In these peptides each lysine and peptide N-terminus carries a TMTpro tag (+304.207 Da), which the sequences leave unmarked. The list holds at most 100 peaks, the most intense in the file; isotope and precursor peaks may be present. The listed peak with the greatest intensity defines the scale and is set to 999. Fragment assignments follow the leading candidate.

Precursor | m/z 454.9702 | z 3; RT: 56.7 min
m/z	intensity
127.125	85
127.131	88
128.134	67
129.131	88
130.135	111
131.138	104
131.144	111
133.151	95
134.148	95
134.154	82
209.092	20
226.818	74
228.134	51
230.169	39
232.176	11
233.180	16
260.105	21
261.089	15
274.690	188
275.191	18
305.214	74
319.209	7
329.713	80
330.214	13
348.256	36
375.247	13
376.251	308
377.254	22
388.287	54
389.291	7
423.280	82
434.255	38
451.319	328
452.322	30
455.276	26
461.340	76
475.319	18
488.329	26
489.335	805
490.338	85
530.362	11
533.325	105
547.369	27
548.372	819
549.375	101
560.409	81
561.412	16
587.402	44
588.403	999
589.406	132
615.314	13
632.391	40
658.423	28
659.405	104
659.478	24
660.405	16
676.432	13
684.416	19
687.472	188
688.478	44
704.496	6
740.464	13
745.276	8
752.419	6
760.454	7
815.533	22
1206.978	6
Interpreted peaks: 588.403 = b3, 548.372 = y2, 489.335 = b2, 451.319 = y1, 376.251 = b1, 687.472 = b4, 274.690 = y2++, 589.406 = b3 iso1, 130.135 = reporter ion, 131.144 = reporter ion, 659.405 = y3-NH3, 131.138 = reporter ion, 549.375 = y2 iso1, 133.151 = reporter ion, 134.148 = reporter ion, 127.131 = reporter ion, 129.131 = reporter ion, 127.125 = reporter ion, 490.338 = b2 iso1, 134.154 = reporter ion, 560.409 = a3, 461.340 = a2, 305.214 = intact tag, 128.134 = reporter ion, 228.134 = int. VQ, 688.478 = b4 iso1, 348.256 = a1, 452.322 = y1 iso1, 658.423 = y3-H2O, 659.478 = a4, 377.254 = b1 iso1, 815.533 = b5, 275.191 = y2++ iso1, 660.405 = y3-NH3 iso1, 561.412 = a3 iso1, 676.432 = y3, 530.362 = y2-H2O
Candidates, best first:
1) AIVVQPK, 0.85
2) ALVVQPK, 0.10
PTMs: only the fixed ones | Elemental formula: C51[13C]14H113N11[15N]4O15 | Mass error: -0.3 ppm | Matched intensity: 87% | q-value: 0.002 | Source protein: DUF3108 domain-containing protein (Bd1501, Q6MMX2) | Residues: 324-330 | Precursor neutral mass: 1361.889 Da | Residues whose order the peaks leave open: none

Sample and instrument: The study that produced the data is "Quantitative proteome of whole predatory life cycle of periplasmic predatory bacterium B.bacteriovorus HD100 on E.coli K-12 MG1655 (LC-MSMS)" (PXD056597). Sample source (organism): Bdellovibrio bacteriovorus HD100. Conditions of this sample: strain: HD100 and K-12 MG1655; material: cell pellet; genotype: wild type; medium: Ca/HEPES buffer. Protein cleavage by trypsin. The mass spectrometer was Orbitrap Fusion Lumos.